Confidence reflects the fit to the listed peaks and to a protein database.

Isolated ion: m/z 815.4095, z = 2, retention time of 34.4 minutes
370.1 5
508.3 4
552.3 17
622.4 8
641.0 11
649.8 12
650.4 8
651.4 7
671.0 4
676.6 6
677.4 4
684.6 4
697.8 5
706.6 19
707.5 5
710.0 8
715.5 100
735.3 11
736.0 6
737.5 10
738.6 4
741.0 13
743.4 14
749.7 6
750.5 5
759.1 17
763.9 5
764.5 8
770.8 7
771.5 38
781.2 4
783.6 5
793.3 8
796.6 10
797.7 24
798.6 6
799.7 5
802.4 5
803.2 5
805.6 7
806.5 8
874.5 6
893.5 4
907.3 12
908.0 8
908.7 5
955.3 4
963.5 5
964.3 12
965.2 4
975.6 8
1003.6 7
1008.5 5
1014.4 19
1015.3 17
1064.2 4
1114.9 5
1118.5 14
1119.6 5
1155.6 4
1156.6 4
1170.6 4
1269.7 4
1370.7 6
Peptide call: LSPTIDEHDFNTKL (confidence 99%)
Error: -0.1 ppm
Share of listed intensity explained: 35%
Cleavages seen: 10 of 13
Protein: Translation initiation factor IF-3 (infC, P55872)
Taxon: Bacillus subtilis
Neutral mass: 1628.804 Da
Order not fixed by the main ion series: P3-I5, K13-L14
Peak labels:
370.1 5 ?
508.3 4 ?
552.3 17 ?
622.4 8 y(5)
641.0 11 ?
649.8 12 ?
650.4 8 ?
651.4 7 ?
671.0 4 ?
676.6 6 ?
677.4 4 ?
684.6 4 ?
697.8 5 ?
706.6 19 y(12)-H2O²⁺
707.5 5 ?
710.0 8 ?
715.5 100 y(12)²⁺
735.3 11 ?
736.0 6 ?
737.5 10 y(6)
738.6 4 y(6) M+1
741.0 13 ?
743.4 14 ?
749.7 6 ?
750.5 5 ?
759.1 17 y(13)²⁺
763.9 5 ?
764.5 8 ?
770.8 7 ?
771.5 38 ?
781.2 4 ?
783.6 5 ?
793.3 8 ?
796.6 10 ?
797.7 24 ?
798.6 6 ?
799.7 5 ?
802.4 5 ?
803.2 5 ?
805.6 7 ?
806.5 8 precursor-H2O²⁺
874.5 6 y(7)
893.5 4 b(8)
907.3 12 ?
908.0 8 ?
908.7 5 ?
955.3 4 ?
963.5 5 ?
964.3 12 ?
965.2 4 ?
975.6 8 ?
1003.6 7 y(8)
1008.5 5 b(9)
1014.4 19 ?
1015.3 17 ?
1064.2 4 ?
1114.9 5 ?
1118.5 14 y(9)
1119.6 5 y(9) M+1
1155.6 4 b(10)
1156.6 4 ?
1170.6 4 ?
1269.7 4 b(11)
1370.7 6 b(12)

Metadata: The sample derives from Bacillus subtilis subsp. subtilis str. 168. Conditions of this sample: strain: 168 trp+; material: cells (intracellular proteins); extract: Arg-C digest; method: LTQ Orbitrap Elite, CID. Acquired with CID fragmentation. The fragment scans are low resolution (about ±0.5 m/z).